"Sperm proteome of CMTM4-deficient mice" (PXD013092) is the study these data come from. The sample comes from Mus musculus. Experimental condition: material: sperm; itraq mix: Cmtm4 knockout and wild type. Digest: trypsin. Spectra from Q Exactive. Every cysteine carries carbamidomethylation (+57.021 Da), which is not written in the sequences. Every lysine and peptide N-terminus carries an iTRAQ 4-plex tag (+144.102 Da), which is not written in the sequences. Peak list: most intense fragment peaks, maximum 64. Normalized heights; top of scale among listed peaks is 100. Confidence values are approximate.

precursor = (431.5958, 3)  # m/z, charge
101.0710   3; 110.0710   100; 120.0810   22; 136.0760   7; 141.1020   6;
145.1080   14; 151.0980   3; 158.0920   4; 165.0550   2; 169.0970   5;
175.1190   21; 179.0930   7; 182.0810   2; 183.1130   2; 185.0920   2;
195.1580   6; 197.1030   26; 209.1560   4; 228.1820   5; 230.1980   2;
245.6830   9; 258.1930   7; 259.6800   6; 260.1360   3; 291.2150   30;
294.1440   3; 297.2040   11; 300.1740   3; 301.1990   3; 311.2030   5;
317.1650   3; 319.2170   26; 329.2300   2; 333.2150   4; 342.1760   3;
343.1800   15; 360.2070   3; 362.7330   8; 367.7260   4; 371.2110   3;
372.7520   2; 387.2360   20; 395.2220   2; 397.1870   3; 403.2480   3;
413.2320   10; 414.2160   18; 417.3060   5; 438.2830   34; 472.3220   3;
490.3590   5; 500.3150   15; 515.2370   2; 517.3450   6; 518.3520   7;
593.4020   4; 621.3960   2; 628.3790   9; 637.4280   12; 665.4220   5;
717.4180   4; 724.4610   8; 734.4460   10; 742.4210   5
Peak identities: 101.07 Imm-Q, 120.08 Imm-F, 145.11 cleaved tag, 230.20 a1, 258.19 b1, 291.22 y1, 387.24 b2, 438.28 y2, 472.32 a3, 500.32 b3, 628.38 b4, 742.42 b5
Candidate: IEIQNIFK
ID confidence: probable, 90%
PTMs: only the fixed ones | Calculated mass: 1291.7744 Da | Mass error: -6.8 ppm | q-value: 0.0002 | Organism: Mus musculus | Precursor neutral mass: 1291.766 Da